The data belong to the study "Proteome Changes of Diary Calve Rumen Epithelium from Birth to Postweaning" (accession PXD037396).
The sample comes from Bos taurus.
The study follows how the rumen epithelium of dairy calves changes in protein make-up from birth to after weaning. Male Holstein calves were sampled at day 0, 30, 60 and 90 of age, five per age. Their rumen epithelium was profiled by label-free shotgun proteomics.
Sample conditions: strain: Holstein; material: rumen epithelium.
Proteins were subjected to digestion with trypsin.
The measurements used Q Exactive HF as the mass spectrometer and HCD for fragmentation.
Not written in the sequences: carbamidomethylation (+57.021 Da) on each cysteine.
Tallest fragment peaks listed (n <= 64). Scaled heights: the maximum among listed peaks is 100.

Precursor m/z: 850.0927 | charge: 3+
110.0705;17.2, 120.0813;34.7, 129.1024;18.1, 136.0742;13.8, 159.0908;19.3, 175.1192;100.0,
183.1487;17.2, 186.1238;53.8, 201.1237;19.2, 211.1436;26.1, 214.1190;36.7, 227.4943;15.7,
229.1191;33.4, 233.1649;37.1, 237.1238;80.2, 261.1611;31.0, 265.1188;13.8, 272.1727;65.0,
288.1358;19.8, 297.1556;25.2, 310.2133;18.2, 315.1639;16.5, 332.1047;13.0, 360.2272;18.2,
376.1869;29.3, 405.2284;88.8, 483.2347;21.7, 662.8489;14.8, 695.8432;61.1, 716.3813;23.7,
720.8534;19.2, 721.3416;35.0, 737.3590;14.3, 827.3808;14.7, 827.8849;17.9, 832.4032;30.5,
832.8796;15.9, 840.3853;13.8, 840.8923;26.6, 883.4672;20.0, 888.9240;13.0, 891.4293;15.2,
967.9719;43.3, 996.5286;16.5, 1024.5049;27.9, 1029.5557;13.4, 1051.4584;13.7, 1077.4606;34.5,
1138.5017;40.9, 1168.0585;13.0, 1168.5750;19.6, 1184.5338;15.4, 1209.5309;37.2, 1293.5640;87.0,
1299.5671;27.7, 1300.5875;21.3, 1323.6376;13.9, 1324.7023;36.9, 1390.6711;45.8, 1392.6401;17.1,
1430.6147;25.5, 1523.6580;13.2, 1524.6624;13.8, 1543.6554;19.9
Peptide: NVTWISALSADPCHLAQHCLVR
Confidence in the match: very likely
Alternative assignments: nothing close
Elemental formula: C110H174N34O32S2
Theoretical neutral mass: 2547.2475 Da
Mass error: +3.4 ppm
Matched intensity: 31%
Backbone bonds with an ion: 10 of 21
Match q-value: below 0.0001
From protein: F-box protein 22 (FBXO22, A5PJX0)
Residues: 66-87
Taxon: Bos taurus
Stretches of unproven order: N1-V2, S6-A7, S9-D11, P12-H14, A16-V21
Labelled peaks:
175.1192  y1
883.4672  y7
996.5286  y8
1390.6711  y11
695.8432  y11^2
832.4032  y14^2
888.9240  y15^2
967.9719  y17^2
1024.5049  y18^2
1168.0585  y20^2
214.1190  b2
315.1639  b3
297.1556  b3-H2O
483.2347  b4-H2O
186.1238  a2
110.0705  immonium H
159.0908  immonium W
Looks chimeric with: DLFLASCSQDCLIR (2+), giving b2 229.1191, b3 376.1869, y7 891.4293, y8 1051.4584, y10 1209.5309